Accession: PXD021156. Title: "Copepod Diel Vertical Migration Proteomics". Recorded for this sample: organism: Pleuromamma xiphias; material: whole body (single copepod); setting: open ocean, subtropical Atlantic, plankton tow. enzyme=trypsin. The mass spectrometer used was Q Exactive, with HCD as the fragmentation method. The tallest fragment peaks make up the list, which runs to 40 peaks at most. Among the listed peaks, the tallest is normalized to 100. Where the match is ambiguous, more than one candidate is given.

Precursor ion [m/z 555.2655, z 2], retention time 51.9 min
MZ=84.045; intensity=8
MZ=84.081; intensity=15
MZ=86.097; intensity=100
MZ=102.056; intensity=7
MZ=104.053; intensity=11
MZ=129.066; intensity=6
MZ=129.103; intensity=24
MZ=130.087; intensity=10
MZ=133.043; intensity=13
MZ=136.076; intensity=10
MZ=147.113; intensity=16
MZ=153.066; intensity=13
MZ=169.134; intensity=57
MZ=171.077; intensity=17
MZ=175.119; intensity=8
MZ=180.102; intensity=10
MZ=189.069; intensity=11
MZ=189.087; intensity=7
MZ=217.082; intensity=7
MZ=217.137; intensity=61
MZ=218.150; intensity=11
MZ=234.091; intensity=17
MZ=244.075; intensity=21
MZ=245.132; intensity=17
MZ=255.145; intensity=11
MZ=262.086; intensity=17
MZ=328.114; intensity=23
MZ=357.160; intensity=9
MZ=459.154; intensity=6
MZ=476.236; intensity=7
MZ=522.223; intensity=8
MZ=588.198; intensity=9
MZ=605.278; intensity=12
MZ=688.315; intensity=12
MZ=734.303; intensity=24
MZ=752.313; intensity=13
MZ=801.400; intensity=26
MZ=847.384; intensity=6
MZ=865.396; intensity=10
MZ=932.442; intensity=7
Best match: IMLM(ox)EEEAK
P(correct): 99%
Chemical formula: C46H80N10O17S2; Monoisotopic mass: 1108.5144 Da; Matched intensity: 59%; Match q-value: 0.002; Neutral mass: 1108.516 Da; Residues whose order the peaks leave open: I1-M2
Fragment matches: 84.045: imm. E-H2O, 84.081: imm. K-NH3, 86.097: imm. L/I, 102.056: imm. E, 104.053: imm. M, 129.103: y_1-H2O, 130.087: y_1-NH3, 147.113: y_1, 217.137: a_2, 218.150: y_2, 245.132: b_2, 476.236: y_4, 605.278: y_5, 688.315: y_6-CH4SO, 734.303: y_6-H2O, 752.313: y_6, 801.400: y_7-CH4SO, 847.384: y_7-H2O, 865.396: y_7, 932.442: y_8-CH4SO